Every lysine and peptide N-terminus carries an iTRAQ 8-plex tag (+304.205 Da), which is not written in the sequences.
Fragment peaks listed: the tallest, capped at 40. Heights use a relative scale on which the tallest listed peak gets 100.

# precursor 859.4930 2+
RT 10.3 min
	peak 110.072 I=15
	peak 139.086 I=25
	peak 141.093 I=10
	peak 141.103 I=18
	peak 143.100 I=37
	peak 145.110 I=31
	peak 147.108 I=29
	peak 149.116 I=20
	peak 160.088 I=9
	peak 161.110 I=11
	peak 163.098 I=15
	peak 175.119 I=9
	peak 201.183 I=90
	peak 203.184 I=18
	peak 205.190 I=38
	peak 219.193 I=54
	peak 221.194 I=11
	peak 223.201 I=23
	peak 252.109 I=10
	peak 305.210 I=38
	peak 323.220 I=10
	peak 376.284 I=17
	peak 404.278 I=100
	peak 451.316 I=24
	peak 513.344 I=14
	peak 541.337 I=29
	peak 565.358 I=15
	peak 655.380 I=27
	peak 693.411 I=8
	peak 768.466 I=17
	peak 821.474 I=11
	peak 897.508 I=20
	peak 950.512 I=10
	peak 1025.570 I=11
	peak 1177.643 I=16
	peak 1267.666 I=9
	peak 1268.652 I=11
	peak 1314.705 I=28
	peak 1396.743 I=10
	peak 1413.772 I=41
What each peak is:
- 110.072: Imm-H
- 305.210: whole tag
- 376.284: a1
- 404.278: b1
- 451.316: y1
- 513.344: a2
- 541.337: b2
- 565.358: y2
- 655.380: b3
- 693.411: y3
- 768.466: b4
- 821.474: y4
- 897.508: b5
- 950.512: y5
- 1025.570: b6
- 1177.643: y7
- 1267.666: b8
- 1314.705: y8
Proposed sequence: VHNLEQQNK [secure]
Modifications: only the fixed ones
Error: -1.0 ppm
Bonds covered: 8 of 8
Protein: Neuronal intermediate filament family member 1 (A0A3Q1FXX1)
Observed mass: 1716.971 Da
Order not shown by the fragments: none

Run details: Material from Acanthochromis polyacanthus was analysed. Experimental condition: material: whole brain; time: juvenile, 5 weeks old; extract: protein, tryptic peptides, SCX fractionated; mixed channels: control and elevated CO2 (short-term, long-term, inter-generational) for sensitive and tolerant parental phenotypes. Protease: trypsin. Measured on Q Exactive HF.